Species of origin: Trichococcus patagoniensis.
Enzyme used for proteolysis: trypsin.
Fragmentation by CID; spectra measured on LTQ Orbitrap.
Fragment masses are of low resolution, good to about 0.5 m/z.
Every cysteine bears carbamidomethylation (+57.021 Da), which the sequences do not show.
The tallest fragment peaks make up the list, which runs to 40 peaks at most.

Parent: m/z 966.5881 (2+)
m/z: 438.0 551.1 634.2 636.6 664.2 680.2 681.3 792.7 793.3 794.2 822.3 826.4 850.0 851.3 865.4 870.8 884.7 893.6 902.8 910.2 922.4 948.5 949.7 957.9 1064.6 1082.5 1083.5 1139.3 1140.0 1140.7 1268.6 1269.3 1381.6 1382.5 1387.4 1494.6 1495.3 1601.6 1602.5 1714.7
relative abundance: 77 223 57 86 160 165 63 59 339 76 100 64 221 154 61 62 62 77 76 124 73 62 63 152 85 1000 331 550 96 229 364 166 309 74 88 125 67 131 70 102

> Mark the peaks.
1082.5 y11; 1139.3 y12; 1268.6 y13; 1381.6 y14; 1494.6 y15; 910.2 y19^2+; 438.0 b5; 551.1 b6; 664.2 b7; 793.3 b8; 850.0 b9; 1387.4 b15; 1601.6 b17; 1714.7 b18; 893.6 b19^2+; 1064.6 y11-18; 822.3 a9; 794.2 b8 M+1; 1083.5 y11 M+1; 1382.5 y14 M+1; 1602.5 b17 M+1

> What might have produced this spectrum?
IPAGVLLEGPPGTGKTLLAK
Confidence: 0.99